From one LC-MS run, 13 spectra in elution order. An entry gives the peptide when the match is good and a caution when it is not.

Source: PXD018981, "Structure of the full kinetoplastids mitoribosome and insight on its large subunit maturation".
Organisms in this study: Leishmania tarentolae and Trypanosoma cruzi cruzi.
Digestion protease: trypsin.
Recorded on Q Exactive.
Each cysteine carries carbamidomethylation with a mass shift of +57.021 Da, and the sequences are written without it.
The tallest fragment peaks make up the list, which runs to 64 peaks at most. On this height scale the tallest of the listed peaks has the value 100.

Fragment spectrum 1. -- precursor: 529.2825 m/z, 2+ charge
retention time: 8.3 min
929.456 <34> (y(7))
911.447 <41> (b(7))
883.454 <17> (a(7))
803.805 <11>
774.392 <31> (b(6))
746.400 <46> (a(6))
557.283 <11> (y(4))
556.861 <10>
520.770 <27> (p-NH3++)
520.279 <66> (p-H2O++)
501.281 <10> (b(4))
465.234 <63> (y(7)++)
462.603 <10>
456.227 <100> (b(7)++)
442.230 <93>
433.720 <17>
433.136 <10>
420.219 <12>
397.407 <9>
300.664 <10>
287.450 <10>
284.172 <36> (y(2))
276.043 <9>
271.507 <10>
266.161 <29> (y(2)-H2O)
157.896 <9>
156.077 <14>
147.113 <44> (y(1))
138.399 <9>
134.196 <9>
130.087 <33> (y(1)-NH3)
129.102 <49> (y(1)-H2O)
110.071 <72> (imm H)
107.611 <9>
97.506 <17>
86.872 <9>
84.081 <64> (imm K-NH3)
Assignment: KTRDCIHK
Probability: 0.60

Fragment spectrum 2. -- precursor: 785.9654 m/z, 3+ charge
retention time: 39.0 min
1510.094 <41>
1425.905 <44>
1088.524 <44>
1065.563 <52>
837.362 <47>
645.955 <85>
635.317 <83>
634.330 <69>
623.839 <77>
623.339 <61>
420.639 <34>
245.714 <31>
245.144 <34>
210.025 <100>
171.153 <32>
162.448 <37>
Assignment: no reliable match

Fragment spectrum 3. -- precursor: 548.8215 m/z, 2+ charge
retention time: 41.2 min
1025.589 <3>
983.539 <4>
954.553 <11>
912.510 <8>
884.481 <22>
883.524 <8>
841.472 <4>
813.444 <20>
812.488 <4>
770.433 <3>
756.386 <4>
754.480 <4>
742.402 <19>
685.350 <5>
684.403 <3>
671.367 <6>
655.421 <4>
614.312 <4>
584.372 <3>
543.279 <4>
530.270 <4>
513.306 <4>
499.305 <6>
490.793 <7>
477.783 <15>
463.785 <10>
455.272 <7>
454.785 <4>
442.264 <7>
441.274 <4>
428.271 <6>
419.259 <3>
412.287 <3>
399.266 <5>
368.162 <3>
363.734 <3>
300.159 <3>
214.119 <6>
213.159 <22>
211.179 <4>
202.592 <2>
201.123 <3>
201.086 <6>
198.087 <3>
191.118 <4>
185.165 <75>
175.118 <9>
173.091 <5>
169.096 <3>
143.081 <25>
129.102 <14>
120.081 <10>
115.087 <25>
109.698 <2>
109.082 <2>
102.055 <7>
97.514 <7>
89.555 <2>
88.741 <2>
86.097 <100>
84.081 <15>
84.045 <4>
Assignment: no peptide assigned

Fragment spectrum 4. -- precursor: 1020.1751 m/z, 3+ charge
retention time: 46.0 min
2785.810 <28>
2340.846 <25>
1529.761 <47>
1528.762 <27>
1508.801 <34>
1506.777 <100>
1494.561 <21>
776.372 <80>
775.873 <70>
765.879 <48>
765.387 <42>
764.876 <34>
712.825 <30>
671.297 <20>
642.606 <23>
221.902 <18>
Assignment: no peptide assigned

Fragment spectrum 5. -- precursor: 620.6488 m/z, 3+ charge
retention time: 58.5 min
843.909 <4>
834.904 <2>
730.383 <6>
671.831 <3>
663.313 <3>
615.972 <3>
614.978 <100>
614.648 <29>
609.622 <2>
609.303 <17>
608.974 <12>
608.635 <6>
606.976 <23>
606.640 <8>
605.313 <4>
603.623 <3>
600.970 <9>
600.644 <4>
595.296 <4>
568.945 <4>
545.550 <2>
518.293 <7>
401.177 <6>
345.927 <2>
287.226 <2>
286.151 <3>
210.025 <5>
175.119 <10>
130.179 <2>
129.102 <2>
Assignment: not identified

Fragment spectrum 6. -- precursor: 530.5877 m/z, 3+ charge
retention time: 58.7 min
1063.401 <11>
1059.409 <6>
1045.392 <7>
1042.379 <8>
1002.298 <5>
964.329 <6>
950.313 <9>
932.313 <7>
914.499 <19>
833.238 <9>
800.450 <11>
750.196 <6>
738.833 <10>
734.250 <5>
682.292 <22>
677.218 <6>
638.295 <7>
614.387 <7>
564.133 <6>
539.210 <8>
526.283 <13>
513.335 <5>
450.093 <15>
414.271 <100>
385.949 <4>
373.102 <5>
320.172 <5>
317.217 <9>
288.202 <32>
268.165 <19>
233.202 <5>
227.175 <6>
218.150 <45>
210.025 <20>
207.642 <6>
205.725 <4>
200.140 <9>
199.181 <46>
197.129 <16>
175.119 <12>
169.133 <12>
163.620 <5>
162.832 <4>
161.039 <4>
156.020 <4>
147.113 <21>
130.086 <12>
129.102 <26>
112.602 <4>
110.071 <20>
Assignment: not identified

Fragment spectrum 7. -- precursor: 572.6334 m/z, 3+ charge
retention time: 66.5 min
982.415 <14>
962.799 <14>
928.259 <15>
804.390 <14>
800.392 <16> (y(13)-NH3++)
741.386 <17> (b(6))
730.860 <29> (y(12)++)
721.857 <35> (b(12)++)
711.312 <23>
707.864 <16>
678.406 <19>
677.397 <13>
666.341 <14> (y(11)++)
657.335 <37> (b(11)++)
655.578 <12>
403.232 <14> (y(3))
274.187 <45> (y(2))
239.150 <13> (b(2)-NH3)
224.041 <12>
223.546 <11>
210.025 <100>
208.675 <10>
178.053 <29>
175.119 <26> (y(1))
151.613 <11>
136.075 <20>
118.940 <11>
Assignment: VREVQEMVRADEVR
Probability: 0.90
Modifications: none

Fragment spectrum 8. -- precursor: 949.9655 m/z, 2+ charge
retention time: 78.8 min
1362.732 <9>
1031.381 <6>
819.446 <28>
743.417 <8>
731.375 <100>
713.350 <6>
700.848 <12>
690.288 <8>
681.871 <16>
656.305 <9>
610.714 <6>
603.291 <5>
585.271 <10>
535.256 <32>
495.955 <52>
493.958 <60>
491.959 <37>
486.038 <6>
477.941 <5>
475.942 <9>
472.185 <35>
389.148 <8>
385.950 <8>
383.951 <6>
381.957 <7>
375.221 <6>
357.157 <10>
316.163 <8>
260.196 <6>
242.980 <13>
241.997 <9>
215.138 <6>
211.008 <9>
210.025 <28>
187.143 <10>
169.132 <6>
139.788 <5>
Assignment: no peptide assigned

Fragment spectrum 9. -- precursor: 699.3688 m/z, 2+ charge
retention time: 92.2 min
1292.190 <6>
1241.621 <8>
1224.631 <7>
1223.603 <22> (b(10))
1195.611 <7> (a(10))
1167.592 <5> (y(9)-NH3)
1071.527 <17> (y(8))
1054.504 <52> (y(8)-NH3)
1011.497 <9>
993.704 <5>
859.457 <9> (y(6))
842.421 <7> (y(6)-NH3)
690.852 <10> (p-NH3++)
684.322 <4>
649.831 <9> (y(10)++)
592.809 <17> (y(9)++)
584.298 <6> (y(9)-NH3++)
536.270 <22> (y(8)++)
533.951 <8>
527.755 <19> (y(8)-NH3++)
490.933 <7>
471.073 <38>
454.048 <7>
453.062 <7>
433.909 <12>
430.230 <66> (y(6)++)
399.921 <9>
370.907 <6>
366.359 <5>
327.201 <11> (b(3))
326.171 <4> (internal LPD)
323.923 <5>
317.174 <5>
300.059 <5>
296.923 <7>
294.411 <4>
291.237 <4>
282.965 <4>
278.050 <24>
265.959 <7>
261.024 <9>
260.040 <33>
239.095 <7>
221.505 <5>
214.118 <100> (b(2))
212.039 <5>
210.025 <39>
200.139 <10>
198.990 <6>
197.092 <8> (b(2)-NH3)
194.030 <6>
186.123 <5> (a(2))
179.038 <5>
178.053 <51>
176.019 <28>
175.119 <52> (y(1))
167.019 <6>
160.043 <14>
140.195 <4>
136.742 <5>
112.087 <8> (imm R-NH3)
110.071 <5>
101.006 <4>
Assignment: VNLPDVNRWER
Probability: 0.80

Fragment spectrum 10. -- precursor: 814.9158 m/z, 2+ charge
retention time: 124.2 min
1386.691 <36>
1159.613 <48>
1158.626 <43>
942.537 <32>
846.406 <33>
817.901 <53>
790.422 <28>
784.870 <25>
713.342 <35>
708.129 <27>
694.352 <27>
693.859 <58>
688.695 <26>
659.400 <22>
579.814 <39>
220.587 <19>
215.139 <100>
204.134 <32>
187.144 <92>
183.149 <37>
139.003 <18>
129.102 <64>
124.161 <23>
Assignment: no confident match

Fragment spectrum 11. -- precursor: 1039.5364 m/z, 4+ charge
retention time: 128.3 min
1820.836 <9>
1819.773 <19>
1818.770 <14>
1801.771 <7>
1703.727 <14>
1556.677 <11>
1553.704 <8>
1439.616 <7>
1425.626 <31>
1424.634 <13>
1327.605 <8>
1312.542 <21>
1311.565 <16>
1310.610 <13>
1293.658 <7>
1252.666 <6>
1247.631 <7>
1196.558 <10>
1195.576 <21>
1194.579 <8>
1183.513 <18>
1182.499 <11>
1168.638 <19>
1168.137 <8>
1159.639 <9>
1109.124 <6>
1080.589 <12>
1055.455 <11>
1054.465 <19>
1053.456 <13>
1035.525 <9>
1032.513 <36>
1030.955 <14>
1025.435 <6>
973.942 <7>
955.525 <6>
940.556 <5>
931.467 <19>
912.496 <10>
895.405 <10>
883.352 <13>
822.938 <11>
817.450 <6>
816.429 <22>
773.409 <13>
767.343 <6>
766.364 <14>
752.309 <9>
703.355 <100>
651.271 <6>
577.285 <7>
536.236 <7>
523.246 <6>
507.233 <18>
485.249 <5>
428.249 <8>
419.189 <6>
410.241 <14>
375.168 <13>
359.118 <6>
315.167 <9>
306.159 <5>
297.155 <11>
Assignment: unknown
Part of the spectrum fits: VQSIPKQMPAPDVATVAATSKLTPAVNENYTDIPVSNMR [z=4] - y(2) = 306.159, b(3) = 315.167, b(4) = 428.249, y(4) = 507.233, y(6) = 703.355, b(8) = 912.496, y(8) = 931.467, y(9) = 1032.513, b(10) = 1080.589, y(10) = 1195.576

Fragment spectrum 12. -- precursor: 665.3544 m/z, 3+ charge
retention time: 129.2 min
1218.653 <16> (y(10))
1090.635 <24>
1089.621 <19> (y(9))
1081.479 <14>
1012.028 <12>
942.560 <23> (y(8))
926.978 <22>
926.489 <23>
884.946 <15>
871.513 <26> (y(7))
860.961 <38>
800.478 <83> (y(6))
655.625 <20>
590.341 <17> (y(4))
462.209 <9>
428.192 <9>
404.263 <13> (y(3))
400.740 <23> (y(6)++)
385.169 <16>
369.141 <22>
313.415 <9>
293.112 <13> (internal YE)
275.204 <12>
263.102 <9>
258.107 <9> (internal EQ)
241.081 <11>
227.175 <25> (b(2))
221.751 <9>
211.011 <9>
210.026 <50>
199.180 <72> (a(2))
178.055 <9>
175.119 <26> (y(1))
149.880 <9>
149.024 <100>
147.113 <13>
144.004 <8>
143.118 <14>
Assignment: LLEEQYEFAAPLWTKR
Probability: 0.99
Modifications: none

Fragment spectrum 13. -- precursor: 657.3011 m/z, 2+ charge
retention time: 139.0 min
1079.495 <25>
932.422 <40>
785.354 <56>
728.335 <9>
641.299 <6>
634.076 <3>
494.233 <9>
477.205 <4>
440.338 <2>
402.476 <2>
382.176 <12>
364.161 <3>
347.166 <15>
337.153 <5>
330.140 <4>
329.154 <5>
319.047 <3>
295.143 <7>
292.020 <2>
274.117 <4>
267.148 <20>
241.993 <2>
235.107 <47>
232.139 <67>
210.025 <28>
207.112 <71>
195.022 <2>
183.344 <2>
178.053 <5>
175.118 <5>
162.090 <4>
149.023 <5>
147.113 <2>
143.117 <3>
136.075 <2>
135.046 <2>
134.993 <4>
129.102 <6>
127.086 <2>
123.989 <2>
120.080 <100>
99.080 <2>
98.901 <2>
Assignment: no reliable match